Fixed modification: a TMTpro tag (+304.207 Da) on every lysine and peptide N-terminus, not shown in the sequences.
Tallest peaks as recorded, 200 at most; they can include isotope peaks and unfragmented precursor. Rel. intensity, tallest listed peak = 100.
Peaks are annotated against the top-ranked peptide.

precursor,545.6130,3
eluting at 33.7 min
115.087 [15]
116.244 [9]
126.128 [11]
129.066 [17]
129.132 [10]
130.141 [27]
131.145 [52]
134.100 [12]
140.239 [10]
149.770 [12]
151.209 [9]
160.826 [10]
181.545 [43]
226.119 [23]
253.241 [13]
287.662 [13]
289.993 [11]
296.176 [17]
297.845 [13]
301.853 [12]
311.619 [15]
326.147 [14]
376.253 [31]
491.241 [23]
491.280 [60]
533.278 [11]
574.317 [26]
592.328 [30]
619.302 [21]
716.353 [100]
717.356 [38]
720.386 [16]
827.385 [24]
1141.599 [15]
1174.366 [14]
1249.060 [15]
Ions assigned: 491.241 is y(4) | 619.302 is y(5) | 716.353 is y(6) | 376.253 is b(1) | 491.280 is b(2) | 592.328 is b(3) | 720.386 is b(4) | 827.385 is y(7)-17 | 574.317 is b(3)-18 | 226.119 is int(QP) | 126.128 is tag reporter | 129.132 is tag reporter | 130.141 is tag reporter | 131.145 is tag reporter | 717.356 is y(6) M+1
Candidates:
1) ADTQAQPQMQGR | 99%
Molecular formula: C60[13C]7H112N20[15N]2O23S; Bond coverage: 7 of 11

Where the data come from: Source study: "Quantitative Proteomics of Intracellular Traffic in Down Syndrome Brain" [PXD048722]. The sample was taken from Mus musculus. Proteins were cut into peptides with trypsin. Note that the instrument was Orbitrap Fusion.